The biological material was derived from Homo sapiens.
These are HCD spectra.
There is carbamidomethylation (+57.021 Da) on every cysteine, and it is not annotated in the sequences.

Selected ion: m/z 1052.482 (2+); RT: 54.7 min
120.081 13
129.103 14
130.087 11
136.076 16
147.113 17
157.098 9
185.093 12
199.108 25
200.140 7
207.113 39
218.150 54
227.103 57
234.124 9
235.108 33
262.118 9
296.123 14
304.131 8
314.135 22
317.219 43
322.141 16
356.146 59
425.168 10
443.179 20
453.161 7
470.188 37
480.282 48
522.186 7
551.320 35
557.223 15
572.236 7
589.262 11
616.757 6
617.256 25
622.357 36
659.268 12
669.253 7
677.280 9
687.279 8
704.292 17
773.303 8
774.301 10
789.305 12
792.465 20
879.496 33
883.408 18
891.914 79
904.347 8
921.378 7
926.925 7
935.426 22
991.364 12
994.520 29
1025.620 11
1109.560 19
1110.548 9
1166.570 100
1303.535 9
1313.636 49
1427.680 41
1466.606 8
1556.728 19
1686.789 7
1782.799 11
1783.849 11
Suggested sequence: SFSPEENFGDDSGLAAYVAK (near certain, 99%)
Source protein: 2-Hydroxyacid oxidase 1 (HAO1, Q9UJM8); Position in protein: 192-211; Species: Homo sapiens; Measured neutral mass: 2102.949 Da
Peak annotations: 120.081 is imm(F), 129.103 is y1-H2O, 130.087 is y1-NH3, 136.076 is imm(Y), 147.113 is y1, 157.098 is SP-CO internal, 185.093 is SP internal, 199.108 is PE-CO internal, 200.140 is y2-H2O, 207.113 is a2, 218.150 is y2, 227.103 is PE internal, 234.124 is NF-CO internal, 235.108 is b2, 262.118 is NF internal, 296.123 is SPE-H2O internal, 304.131 is b3-H2O, 314.135 is SPE internal, 317.219 is y3, 322.141 is b3, 356.146 is PEE internal, 443.179 is SPEE internal, 470.188 is PEEN internal, 480.282 is y4, 551.320 is y5, 617.256 is PEENF internal, 622.357 is y6, 659.268 is b6-H2O, 677.280 is b6, 774.301 is b7-NH3, 792.465 is y8, 879.496 is y9, 883.408 is y17-NH3++, 891.914 is y17++, 926.925 is y18-NH3++, 935.426 is y18++, 994.520 is y10, 1109.560 is y11, 1166.570 is y12, 1313.636 is y13, 1427.680 is y14, 1556.728 is y15